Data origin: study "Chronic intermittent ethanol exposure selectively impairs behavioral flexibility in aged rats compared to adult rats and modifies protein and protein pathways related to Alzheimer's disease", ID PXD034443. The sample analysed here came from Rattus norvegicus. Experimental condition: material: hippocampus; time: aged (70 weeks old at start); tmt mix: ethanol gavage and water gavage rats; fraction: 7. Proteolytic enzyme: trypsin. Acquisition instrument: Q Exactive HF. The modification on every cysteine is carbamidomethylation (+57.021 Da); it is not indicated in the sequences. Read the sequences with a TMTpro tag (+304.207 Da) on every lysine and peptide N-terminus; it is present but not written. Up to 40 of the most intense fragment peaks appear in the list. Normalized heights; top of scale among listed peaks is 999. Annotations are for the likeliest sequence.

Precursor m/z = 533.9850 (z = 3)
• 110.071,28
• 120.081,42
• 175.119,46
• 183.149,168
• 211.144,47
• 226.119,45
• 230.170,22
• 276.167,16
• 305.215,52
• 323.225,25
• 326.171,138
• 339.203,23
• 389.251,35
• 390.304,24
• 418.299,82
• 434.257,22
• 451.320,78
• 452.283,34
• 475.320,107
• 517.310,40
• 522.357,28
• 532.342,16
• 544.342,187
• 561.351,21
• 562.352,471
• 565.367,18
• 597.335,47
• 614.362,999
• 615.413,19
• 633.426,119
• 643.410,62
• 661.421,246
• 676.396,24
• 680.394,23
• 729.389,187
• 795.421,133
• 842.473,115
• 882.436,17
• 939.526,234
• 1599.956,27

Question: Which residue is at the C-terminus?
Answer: Arginine (R)

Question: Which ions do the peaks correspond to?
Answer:
m/z 614.362: y5
m/z 562.352: b3
m/z 661.421: b4
m/z 939.526: y8
m/z 729.389: y6
m/z 544.342: b3-H2O
m/z 183.149: PL-CO internal
m/z 326.171: PLD internal
m/z 633.426: a4
m/z 842.473: y7
m/z 475.320: b2
m/z 418.299: b1
m/z 643.410: b4-H2O
m/z 305.215: tag ion
m/z 597.335: y5-NH3
m/z 211.144: PL internal
m/z 175.119: y1
m/z 226.119: PQ internal
m/z 517.310: y4
m/z 389.251: y3
m/z 390.304: a1
m/z 339.203: PQL internal
m/z 276.167: y2

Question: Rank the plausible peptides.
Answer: LGSVPLDPQLTR
How sure: 0.99
Could also be: n/a

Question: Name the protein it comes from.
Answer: Cytosolic Fe-S cluster assembly factor NUBP2 (Nubp2, Q68FS1), residues 223 to 234.

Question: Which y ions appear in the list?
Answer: y1, y2, y3, y4, y5, y6, y7 and y8.

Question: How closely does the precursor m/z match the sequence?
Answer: Compared with the calculated m/z (533.9845), the error amounts to +1.0 ppm.

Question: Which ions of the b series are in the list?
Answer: b1, b2, b3 and b4.